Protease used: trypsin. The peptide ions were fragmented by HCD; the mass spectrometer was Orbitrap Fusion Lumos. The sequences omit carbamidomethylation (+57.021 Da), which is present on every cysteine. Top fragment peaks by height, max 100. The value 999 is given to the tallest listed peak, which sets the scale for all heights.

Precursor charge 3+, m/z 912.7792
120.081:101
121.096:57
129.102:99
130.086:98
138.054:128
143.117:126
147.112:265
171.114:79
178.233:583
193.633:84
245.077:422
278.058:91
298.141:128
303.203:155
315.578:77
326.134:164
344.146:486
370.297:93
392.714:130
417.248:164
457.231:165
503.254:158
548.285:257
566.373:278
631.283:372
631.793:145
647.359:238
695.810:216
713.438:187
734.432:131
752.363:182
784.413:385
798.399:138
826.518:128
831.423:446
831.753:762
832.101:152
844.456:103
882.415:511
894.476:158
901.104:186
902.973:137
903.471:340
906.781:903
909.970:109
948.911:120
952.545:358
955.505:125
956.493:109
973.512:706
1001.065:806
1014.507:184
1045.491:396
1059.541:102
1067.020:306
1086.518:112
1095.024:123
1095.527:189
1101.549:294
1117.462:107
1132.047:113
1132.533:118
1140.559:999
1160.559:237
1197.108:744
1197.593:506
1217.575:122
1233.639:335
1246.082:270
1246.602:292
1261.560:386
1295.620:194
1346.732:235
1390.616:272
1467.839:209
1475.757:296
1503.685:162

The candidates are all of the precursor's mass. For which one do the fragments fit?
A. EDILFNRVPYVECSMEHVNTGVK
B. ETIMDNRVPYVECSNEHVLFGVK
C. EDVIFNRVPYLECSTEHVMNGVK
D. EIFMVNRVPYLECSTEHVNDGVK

C: EDVIFNRVPYLECSTEHVMNGVK. Matches among the b and y ions: 15 for A, 5 for B, 33 for C and 5 for D.

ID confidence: 0.99
Fragment matches: 120.081: F immonium | 129.102: y1-18 | 130.086: y1-17 | 147.112: y1 | 245.077: b2 | 303.203: y3 | 326.134: b3-18 | 344.146: b3 | 392.714: y7(2+) | 417.248: y4 | 457.231: b4 | 503.254: internal PYLE | 548.285: y5 | 631.283: y11(2+) | 647.359: y6 | 695.810: y12(2+) | 752.363: y13(2+) | 784.413: y7 | 798.399: y20(3+) | 831.423: y21(3+) | 831.753: y21(3+)+i | 882.415: y15(2+) | 906.781: precursor-18(3+) | 955.505: b8-18 | 956.493: b8-17 | 973.512: b8 | 1014.507: y9 | 1045.491: b17(2+) | 1067.020: y18(2+) | 1086.518: b18-17(2+) | 1095.024: b18(2+) | 1095.527: b18(2+)+i | 1101.549: y10 | 1132.047: y19-17(2+) | 1140.559: y19(2+) | 1160.559: b19(2+) | 1197.108: y20(2+) | 1217.575: b20(2+) | 1233.639: b10 | 1246.082: b21(2+) | 1246.602: y21(2+) | 1261.560: y11 | 1295.620: b22(2+) | 1346.732: b11 | 1390.616: y12 | 1475.757: b12 | 1503.685: y13